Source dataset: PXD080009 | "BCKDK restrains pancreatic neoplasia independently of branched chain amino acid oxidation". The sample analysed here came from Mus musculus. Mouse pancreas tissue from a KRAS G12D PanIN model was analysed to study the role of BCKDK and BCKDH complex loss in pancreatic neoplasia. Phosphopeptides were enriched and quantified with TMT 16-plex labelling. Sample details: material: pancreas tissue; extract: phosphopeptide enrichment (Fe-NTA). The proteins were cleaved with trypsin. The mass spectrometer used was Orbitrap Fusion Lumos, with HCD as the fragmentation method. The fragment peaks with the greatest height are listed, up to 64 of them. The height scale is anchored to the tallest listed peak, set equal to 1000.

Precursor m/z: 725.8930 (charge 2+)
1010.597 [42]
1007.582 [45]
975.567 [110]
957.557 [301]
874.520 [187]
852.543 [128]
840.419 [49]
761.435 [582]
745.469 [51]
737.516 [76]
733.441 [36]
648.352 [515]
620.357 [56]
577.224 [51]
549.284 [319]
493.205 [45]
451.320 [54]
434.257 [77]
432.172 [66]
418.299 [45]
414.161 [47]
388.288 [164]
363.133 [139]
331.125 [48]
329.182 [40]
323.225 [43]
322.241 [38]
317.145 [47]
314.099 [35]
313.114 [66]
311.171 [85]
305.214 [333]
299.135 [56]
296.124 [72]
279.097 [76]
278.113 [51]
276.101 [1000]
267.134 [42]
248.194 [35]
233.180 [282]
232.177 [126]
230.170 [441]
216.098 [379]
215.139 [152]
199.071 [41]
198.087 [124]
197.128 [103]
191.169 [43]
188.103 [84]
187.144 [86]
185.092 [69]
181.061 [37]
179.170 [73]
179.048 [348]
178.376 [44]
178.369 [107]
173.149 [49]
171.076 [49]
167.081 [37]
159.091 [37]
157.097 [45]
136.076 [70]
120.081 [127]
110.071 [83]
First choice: (+304.21)-EDVLLTLSPC(+57.02) (confidence 99%)
Precursor error: +0.3 ppm; Species: Mus musculus
Peak identities:
1010.597 [42] unassigned
1007.582 [45] unassigned
975.567 [110] b6
957.557 [301] b6-H2O
874.520 [187] b5
852.543 [128] unassigned
840.419 [49] unassigned
761.435 [582] b4
745.469 [51] unassigned
737.516 [76] unassigned
733.441 [36] a4
648.352 [515] b3
620.357 [56] a3
577.224 [51] unassigned
549.284 [319] b2
493.205 [45] unassigned
451.320 [54] unassigned
434.257 [77] b1
432.172 [66] unassigned
418.299 [45] unassigned
414.161 [47] unassigned
388.288 [164] unassigned
363.133 [139] y3
331.125 [48] unassigned
329.182 [40] unassigned
323.225 [43] unassigned
322.241 [38] unassigned
317.145 [47] unassigned
314.099 [35] unassigned
313.114 [66] unassigned
311.171 [85] unassigned
305.214 [333] tag ion
299.135 [56] unassigned
296.124 [72] unassigned
279.097 [76] unassigned
278.113 [51] unassigned
276.101 [1000] y2
267.134 [42] unassigned
248.194 [35] unassigned
233.180 [282] unassigned
232.177 [126] unassigned
230.170 [441] unassigned
216.098 [379] unassigned
215.139 [152] internal LT
199.071 [41] unassigned
198.087 [124] unassigned
197.128 [103] internal LT-H2O
191.169 [43] unassigned
188.103 [84] unassigned
187.144 [86] internal LT-CO
185.092 [69] internal SP
181.061 [37] unassigned
179.170 [73] unassigned
179.048 [348] y1
178.376 [44] unassigned
178.369 [107] unassigned
173.149 [49] unassigned
171.076 [49] unassigned
167.081 [37] internal SP-H2O
159.091 [37] unassigned
157.097 [45] internal SP-CO
136.076 [70] unassigned
120.081 [127] unassigned
110.071 [83] unassigned